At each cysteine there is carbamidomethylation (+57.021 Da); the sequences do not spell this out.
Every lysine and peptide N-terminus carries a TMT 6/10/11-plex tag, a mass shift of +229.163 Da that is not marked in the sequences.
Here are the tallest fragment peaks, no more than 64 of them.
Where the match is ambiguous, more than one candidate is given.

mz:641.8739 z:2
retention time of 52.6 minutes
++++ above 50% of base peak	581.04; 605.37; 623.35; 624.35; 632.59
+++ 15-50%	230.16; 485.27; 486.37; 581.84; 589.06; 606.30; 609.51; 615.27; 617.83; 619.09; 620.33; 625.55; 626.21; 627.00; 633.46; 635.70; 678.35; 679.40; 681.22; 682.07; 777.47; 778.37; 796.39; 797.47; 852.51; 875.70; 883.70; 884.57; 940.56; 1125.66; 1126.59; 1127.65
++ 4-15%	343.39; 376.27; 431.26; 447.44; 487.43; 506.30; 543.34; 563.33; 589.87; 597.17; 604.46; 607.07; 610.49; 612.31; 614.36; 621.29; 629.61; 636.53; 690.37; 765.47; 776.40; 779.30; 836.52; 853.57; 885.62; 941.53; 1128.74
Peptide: LYGDSAAK (confidence 99%)
Modified residues: only the fixed ones
Chemical formula: C52[13C]8H97N11[15N]2O17
Theoretical neutral mass: 1281.7334 Da
Precursor mass error: -0.2 ppm
Explained intensity: 29%
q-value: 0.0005
Organism: Homo sapiens
Measured neutral mass: 1281.733 Da
Stretches of unproven order: none
Assignments: 343.39 (b1), 376.27 (y1), 447.44 (y2), 506.30 (b2), 563.33 (b3), 605.37 (y4), 606.30 (y4 isotope), 632.59 (p-H2O²⁺), 678.35 (b4), 679.40 (b4 isotope), 765.47 (b5), 777.47 (y6), 836.52 (b6), 940.56 (y7), 941.53 (y7 isotope)

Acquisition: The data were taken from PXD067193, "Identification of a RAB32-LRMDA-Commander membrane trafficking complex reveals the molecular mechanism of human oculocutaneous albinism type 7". The specimen is from Homo sapiens. The sample: material: GFP-trap pulldown from cultured cells; treatment: GFP-trap pull-down; method: TMT 10plex, high-pH fractionated, SPS-MS3, Proteome Discoverer result file. The sample was digested using trypsin. The method of fragmentation was CID. Low-resolution MS/MS; allow 0.5 m/z on fragment masses.